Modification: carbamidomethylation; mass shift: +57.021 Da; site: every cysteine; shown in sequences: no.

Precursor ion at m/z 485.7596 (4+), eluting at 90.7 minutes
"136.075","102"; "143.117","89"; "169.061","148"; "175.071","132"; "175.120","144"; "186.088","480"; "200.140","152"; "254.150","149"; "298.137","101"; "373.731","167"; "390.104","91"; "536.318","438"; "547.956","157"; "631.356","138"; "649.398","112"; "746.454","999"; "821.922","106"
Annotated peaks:
175.120	y1
536.318	y4
649.398	y5
746.454	y6
373.731	y6(2+)
631.356	y11(2+)
547.956	y15(3+)
186.088	b2
169.061	b2-17
Candidate peptides:
- ANIGDAHAMGQKPITFIR, probability 90%
Monoisotopic mass: 1939.0098 Da
Explained intensity: 75%
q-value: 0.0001
Protein's organism: Caenorhabditis elegans
Precursor neutral mass: 1939.009 Da
Order not shown by the fragments: A1-N2, G4-H7, A8-K12, T15-I17

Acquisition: The sample was prepared from Caenorhabditis elegans. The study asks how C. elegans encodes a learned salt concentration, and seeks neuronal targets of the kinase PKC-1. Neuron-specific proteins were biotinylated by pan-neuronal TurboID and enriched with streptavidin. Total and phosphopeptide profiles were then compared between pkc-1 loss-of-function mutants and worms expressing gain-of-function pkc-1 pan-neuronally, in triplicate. Sample details: material: whole animals, neuronal proteins labelled by TurboID; genotype: pkc-1(nj3) loss of function; pan-neuronal TurboID; time: young adult; extract: streptavidin-enriched proteins, total peptides. The digest was prepared with trypsin. The mass spectrometer used was Q Exactive HF, with HCD as the fragmentation method.